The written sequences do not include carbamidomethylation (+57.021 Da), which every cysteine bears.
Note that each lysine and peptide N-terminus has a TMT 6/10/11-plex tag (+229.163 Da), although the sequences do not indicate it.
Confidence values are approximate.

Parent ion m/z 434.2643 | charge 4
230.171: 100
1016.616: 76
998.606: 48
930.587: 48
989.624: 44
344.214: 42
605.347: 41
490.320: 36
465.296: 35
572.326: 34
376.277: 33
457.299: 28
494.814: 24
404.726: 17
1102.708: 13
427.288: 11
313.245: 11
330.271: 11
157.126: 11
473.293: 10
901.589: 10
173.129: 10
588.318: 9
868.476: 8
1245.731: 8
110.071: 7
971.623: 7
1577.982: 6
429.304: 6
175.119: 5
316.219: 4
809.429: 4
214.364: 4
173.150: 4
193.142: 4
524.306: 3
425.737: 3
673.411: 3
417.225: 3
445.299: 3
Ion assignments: {"376.277": "y1 +K", "490.320": "y2 +N", "605.347": "y3 +D", "344.214": "b1 +N", "457.299": "b2 +L", "572.326": "b3 +D", "465.296": "b4++ +K", "1016.616": "b5 +S", "473.293": "y2-NH3", "588.318": "y3-NH3", "998.606": "b5-H2O", "316.219": "a1", "429.304": "a2", "427.288": "internal-KS-H2O", "445.299": "internal-KS", "673.411": "internal-LDKS", "230.171": "tag ion"}
Shortlist:
1. NLDKSIDNK	99%
Precursor error: -0.6 ppm | Share of listed intensity explained: 66% | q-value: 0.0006 | Precursor neutral mass: 1733.028 Da | Order not fixed by the main ion series: none

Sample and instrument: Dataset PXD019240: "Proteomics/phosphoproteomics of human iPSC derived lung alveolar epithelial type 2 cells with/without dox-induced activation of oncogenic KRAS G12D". Material from Homo sapiens was analysed. Recorded for this sample: strain: iPSC line with NKX2-1 GFP and SFTPC tdTomato reporters; material: iPSC-derived alveolar epithelial type 2 cells; genotype: doxycycline-inducible KRAS G12D in AAVS1; extract: whole proteome; tmt mix: doxycycline vs vehicle. Digestion: trypsin. Instrument = Q Exactive HF-X. Note that fragments of known charge are reported as if singly charged.